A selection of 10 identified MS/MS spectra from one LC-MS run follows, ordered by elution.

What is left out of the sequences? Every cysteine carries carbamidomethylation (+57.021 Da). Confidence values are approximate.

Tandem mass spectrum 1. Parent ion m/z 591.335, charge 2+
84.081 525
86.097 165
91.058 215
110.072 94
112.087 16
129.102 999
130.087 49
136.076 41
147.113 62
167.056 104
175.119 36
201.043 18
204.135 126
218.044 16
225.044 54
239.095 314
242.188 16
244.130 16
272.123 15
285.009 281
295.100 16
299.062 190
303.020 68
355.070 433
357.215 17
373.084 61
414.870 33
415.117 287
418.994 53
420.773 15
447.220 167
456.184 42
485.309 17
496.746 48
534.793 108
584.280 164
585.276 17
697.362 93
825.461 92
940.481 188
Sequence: IKDKIHGGEGK, 0.99
Interpreted peaks: 147.113 is y1, 204.135 is y2, 447.220 is y5, 584.280 is y6, 697.362 is y7, 825.461 is y8, 940.481 is y9, 534.793 is y10++, 242.188 is b2, 357.215 is b3, 485.309 is b4, 129.102 is y1-H2O, 130.087 is y1-NH3, 84.081 is immonium K-NH3, 86.097 is immonium L/I, 110.072 is immonium H

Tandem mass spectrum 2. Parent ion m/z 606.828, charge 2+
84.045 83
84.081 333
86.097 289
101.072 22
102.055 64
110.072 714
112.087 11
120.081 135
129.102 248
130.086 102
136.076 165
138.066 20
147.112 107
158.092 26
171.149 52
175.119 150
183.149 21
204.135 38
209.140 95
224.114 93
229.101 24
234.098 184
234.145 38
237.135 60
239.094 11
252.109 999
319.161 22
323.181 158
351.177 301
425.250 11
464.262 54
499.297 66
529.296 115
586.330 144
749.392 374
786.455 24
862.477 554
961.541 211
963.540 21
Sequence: GGHVIYSGPLGR, 0.99
Interpreted peaks: 175.119 is y1, 499.297 is y5, 586.330 is y6, 749.392 is y7, 862.477 is y8, 961.541 is y9, 252.109 is b3, 351.177 is b4, 464.262 is b5, 158.092 is y1-NH3, 425.250 is y4-NH3, 234.098 is b3-H2O, 224.114 is a3, 323.181 is a4, 209.140 is internal-HV-CO, 237.135 is internal-HV, 86.097 is immonium L/I, 110.072 is immonium H, 112.087 is immonium R-NH3, 136.076 is immonium Y

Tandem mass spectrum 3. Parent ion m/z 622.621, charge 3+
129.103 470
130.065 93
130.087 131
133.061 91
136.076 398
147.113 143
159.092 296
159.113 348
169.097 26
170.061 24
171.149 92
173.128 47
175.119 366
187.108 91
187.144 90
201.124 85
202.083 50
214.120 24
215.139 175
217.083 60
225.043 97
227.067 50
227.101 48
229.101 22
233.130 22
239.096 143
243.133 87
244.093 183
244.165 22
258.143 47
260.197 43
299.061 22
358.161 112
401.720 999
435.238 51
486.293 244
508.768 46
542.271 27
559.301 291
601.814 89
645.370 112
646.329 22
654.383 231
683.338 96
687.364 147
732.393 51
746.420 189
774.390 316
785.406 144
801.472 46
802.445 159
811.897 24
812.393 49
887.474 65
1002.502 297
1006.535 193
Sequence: DQEQYWVDPNRPYR, 0.99
Interpreted peaks: 175.119 is y1, 435.238 is y3, 802.445 is y6, 401.720 is y6++, 508.768 is y8++, 601.814 is y9++, 683.338 is y10++, 811.897 is y12++, 244.093 is b2, 785.406 is y6-NH3, 227.067 is b2-NH3, 136.076 is immonium Y, 159.092 is immonium W

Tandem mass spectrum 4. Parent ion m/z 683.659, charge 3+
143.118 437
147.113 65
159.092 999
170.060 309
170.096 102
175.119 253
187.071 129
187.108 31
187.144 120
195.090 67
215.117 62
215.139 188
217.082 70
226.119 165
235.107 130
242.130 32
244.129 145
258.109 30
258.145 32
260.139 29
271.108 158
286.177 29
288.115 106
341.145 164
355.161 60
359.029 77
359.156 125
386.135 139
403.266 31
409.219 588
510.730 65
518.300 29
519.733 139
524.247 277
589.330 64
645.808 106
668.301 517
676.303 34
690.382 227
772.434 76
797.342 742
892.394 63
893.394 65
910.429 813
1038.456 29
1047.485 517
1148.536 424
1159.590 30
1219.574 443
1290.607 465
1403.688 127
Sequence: WTDAATLAATHLEGSDYAR, 0.99
Interpreted peaks: 175.119 is y1, 409.219 is y3, 524.247 is y4, 668.301 is y6, 797.342 is y7, 910.429 is y8, 1047.485 is y9, 1148.536 is y10, 1219.574 is y11, 1290.607 is y12, 645.808 is y12++, 1403.688 is y13, 893.394 is y8-NH3, 260.139 is a2, 187.071 is internal-DA, 187.144 is internal-TL-CO, 215.139 is internal-TL, 217.082 is internal-TD, 226.119 is internal-AAT-H2O, 235.107 is internal-YA, 244.129 is internal-AAT, 258.109 is internal-DAA, 286.177 is internal-ATL, 359.156 is internal-TDAA, 159.092 is immonium W

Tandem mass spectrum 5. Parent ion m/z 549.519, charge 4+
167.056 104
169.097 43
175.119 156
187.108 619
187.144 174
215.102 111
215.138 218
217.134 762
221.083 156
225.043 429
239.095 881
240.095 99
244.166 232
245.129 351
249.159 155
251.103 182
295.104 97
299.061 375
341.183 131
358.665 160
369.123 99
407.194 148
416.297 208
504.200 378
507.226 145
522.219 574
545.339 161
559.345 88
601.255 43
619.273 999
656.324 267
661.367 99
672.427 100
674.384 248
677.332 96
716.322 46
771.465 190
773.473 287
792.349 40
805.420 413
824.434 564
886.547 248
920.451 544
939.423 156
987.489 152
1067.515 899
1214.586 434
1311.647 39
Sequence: DYKDPPPAPFFDMEELRK, 0.99
Interpreted peaks: 416.297 is y3, 545.339 is y4, 674.384 is y5, 805.420 is y6, 920.451 is y7, 1067.515 is y8, 1214.586 is y9, 1311.647 is y10, 656.324 is y10++, 407.194 is b3, 522.219 is b4, 619.273 is b5, 716.322 is b6, 358.665 is b6++, 601.255 is b5-H2O, 251.103 is a2, 169.097 is internal-PA, 217.134 is internal-PF-CO, 245.129 is internal-PF, 341.183 is internal-KDP, 507.226 is internal-PFFD

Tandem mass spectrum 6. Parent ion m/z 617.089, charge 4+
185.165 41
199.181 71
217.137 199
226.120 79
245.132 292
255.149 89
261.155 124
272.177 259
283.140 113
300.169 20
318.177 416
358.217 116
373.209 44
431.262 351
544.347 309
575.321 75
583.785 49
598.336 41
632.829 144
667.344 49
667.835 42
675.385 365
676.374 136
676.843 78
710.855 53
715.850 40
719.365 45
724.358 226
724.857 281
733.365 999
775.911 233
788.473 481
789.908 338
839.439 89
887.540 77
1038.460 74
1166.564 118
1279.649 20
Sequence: WLKELRDHADSNIVIMLIGNK, 0.99
Interpreted peaks: 261.155 is y2, 318.177 is y3, 431.262 is y4, 544.347 is y5, 675.385 is y6, 788.473 is y7, 887.540 is y8, 300.169 is b2, 575.321 is b9++, 632.829 is b10++, 733.365 is b12++, 789.908 is b13++, 839.439 is b14++, 667.344 is b11-H2O++, 667.835 is b11-NH3++, 724.358 is b12-H2O++, 724.857 is b12-NH3++, 272.177 is a2, 217.137 is internal-IM-CO, 245.132 is internal-IM, 358.217 is internal-IML

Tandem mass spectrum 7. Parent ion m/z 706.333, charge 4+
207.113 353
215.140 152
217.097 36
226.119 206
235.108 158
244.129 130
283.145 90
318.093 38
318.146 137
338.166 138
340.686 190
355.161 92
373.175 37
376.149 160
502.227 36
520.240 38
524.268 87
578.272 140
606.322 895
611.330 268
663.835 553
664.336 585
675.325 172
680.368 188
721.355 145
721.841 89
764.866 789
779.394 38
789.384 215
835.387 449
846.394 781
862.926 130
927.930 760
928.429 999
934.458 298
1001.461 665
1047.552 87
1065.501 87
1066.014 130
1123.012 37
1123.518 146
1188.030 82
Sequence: FSTLEDKFYYSDDFLVGDRYWR, 0.99
Interpreted peaks: 524.268 is y3, 680.368 is y4, 340.686 is y4++, 606.322 is y9++, 663.835 is y10++, 721.355 is y11++, 764.866 is y12++, 846.394 is y13++, 927.930 is y14++, 1001.461 is y15++, 1065.501 is y16++, 1123.012 is y17++, 235.108 is b2, 835.387 is y6-NH3, 934.458 is y7-NH3, 1047.552 is y8-NH3, 217.097 is b2-H2O, 318.146 is b3-H2O, 207.113 is a2, 215.140 is internal-TL, 244.129 is internal-DK, 318.093 is internal-SDD, 355.161 is internal-EDK-H2O, 373.175 is internal-EDK, 520.240 is internal-EDKF, 664.336 is y10++ 13C, 928.429 is y14++ 13C

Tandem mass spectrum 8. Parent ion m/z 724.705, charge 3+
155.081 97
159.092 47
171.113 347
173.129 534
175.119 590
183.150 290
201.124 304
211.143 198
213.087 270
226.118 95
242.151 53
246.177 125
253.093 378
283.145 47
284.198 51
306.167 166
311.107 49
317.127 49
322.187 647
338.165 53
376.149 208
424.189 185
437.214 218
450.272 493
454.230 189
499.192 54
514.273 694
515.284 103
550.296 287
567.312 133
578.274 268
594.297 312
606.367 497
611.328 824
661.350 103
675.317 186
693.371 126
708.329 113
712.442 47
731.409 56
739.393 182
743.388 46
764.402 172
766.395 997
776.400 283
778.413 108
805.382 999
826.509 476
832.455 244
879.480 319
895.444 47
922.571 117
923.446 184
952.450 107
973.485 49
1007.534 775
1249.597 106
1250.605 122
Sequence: AVLYM(ox)VAQCLGAICGVGFVK, 0.99
Interpreted peaks: 450.272 is y4, 606.367 is y6, 766.395 is y7, 879.480 is y8, 1007.534 is y10, 171.113 is b2, 284.198 is b3, 594.297 is b5, 693.371 is b6, 764.402 is b7, 242.151 is internal-LGA, 317.127 is internal-CGV, 424.189 is internal-LYM(ox)

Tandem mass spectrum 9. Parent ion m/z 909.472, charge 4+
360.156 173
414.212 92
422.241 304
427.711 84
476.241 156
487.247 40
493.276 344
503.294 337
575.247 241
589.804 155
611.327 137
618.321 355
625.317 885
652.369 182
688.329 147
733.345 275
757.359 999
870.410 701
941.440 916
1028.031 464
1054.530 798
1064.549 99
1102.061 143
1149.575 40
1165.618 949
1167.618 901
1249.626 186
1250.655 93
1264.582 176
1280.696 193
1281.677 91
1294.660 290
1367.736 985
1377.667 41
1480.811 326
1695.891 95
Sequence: YLHSQQPPINALAFPDFSQISLLLAHDDQISR, 0.99
Interpreted peaks: 503.294 is y4, 618.321 is y5, 733.345 is y6, 870.410 is y7, 941.440 is y8, 1054.530 is y9, 1167.618 is y10, 1280.696 is y11, 1367.736 is y12, 1480.811 is y13, 1695.891 is y15, 1028.031 is y18++, 414.212 is b3, 757.359 is b6, 427.711 is b7++, 476.241 is b8++, 1064.549 is b9, 589.804 is b10++, 1249.626 is b11, 625.317 is b11++, 360.156 is internal-FPD, 422.241 is internal-PPIN, 493.276 is internal-PPINA, 575.247 is internal-PDFSQ, 688.329 is internal-PDFSQI

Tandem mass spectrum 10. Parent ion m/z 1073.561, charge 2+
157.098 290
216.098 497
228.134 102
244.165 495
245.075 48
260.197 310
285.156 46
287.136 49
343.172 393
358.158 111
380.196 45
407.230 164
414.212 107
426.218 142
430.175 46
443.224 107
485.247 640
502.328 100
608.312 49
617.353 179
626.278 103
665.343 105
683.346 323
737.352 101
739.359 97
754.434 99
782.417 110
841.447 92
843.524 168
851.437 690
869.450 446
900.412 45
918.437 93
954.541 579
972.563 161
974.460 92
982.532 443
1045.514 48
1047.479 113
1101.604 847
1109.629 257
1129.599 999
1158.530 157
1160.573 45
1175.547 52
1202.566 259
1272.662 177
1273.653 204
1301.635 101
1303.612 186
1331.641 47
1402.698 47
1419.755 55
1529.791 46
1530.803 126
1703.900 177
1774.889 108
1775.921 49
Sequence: GVSQAGVQFYHELIDELLK, 0.99
Interpreted peaks: 260.197 is y2, 502.328 is y4, 617.353 is y5, 843.524 is y7, 972.563 is y8, 1109.629 is y9, 1272.662 is y10, 1419.755 is y11, 1703.900 is y14, 157.098 is b2, 443.224 is b5, 1303.612 is b12, 1529.791 is b14, 954.541 is y8-H2O, 1402.698 is y11-NH3, 1530.803 is y12-NH3, 228.134 is internal-AGV, 285.156 is internal-GVQ, 287.136 is internal-SQA, 380.196 is internal-HEL, 430.175 is internal-YHE

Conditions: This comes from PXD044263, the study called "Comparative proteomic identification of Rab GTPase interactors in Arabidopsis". Species of origin: Arabidopsis thaliana. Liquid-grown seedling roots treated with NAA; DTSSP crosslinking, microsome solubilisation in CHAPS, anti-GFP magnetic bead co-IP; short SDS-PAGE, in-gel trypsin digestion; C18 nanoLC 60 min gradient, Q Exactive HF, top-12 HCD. The sample: strain: Col-0; material: roots; treatment: naphthyl acetic acid; dose: 5 µM; time: 3 days after treatment (17 days growth); medium: 0.3x Murashige and Skoog, 1% sucrose, liquid; extract: anti-GFP co-immunoprecipitation of crosslinked microsomes. The enzyme used for digestion was trypsin.